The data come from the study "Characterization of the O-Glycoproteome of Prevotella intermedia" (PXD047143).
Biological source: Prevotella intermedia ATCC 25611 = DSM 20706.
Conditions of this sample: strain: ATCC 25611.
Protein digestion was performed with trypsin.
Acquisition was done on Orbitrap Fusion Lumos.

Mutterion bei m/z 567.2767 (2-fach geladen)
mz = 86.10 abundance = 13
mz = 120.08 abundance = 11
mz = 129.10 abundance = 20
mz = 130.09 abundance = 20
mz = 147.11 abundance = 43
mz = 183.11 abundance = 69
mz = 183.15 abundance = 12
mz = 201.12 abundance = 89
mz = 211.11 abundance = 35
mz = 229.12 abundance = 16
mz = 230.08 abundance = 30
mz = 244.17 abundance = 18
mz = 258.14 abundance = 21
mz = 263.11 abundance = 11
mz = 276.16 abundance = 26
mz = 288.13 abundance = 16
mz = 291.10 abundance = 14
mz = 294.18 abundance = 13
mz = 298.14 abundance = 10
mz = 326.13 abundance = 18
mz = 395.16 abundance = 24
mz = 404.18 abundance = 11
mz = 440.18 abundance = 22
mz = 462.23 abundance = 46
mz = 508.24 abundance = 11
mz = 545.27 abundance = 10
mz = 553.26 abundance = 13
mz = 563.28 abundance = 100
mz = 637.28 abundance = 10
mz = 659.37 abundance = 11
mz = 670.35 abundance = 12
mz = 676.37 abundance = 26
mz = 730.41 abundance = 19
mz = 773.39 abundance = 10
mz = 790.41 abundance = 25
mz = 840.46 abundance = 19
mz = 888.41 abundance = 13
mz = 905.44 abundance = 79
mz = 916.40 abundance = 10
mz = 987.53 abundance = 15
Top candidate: EVDNITWEK [99%]
Modifications: none | Calculated monoisotopic mass: 1132.5401 Da | Precursor error: -1.1 ppm | Explained intensity: 70% | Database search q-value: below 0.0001 | Measured neutral mass: 1132.539 Da
Marked peaks: {"imm. L/I": 86.10, "y1-H2O": 129.10, "y1-NH3": 130.09, "y1": 147.11, "a2": 201.12, "b2-H2O": 211.11, "b2": 229.12, "DN internal": 230.08, "y2-H2O": 258.14, "y2": 276.16, "TW internal": 288.13, "b3-H2O": 326.13, "b4-H2O": 440.18, "y3": 462.23, "y4-H2O": 545.27, "b5-H2O": 553.26, "y4": 563.28, "y5": 676.37, "y6-NH3": 773.39, "y6": 790.41, "y7-NH3": 888.41, "y7": 905.44}